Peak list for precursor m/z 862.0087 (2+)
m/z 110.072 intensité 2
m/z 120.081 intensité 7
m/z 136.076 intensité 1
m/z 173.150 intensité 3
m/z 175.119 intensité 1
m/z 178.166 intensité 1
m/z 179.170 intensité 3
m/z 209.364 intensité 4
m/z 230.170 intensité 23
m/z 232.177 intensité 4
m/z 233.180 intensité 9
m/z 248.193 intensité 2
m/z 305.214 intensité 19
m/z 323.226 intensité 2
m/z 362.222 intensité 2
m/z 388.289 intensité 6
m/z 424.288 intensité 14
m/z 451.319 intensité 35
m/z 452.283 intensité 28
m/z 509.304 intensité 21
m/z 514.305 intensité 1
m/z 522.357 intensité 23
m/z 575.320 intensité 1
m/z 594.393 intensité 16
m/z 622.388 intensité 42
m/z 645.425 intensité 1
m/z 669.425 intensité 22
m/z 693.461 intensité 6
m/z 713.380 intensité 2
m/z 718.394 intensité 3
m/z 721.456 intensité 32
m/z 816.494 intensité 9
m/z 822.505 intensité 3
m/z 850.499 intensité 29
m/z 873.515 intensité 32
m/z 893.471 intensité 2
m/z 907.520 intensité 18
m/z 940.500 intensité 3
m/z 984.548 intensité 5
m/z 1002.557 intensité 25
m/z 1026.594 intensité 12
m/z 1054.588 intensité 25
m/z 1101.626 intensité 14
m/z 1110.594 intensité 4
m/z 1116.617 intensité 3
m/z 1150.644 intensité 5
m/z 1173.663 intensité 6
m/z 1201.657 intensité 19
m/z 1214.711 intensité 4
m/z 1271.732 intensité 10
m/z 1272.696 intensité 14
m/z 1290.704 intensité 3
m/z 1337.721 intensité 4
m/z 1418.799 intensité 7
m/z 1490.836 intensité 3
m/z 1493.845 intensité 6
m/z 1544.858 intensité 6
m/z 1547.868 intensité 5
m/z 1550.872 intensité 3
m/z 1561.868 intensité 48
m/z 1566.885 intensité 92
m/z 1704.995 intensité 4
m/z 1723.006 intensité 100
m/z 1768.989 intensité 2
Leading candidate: [TMTpro]-FGLVEGFFAK[TMTpro] [almost certain, 99%]
Calculated mass: 1722.0002 Da | Share of listed intensity explained: 69% | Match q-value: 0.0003
Fragment ions:
m/z 120.081: imm. F
m/z 305.214: tag ion
m/z 424.288: a1
m/z 451.319: y1
m/z 452.283: b1
m/z 509.304: b2
m/z 522.357: y2
m/z 594.393: a3
m/z 622.388: b3
m/z 669.425: y3
m/z 693.461: a4
m/z 721.456: b4
m/z 816.494: y4
m/z 822.505: a5
m/z 850.499: b5
m/z 873.515: y5
m/z 907.520: b6
m/z 984.548: y6-H2O
m/z 1002.557: y6
m/z 1026.594: a7
m/z 1054.588: b7
m/z 1101.626: y7
m/z 1173.663: a8
m/z 1201.657: b8
m/z 1214.711: y8
m/z 1271.732: y9
m/z 1272.696: b9
m/z 1723.006: parent

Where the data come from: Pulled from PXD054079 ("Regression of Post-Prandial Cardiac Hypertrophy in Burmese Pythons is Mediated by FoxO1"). Material from Python bivittatus was analysed. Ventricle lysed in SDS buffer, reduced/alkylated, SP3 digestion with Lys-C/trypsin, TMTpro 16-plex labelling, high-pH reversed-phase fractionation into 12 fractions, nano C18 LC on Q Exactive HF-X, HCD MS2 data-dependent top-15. Experimental condition: material: heart ventricle tissue; mixed: pooled feeding timepoints (TMT multiplex). The protein sample was treated with trypsin for digestion. Analysis was carried out on Q Exactive HF-X. The peak lists were processed by MaxQuant, which moves fragments of known charge to their 1+ m/z.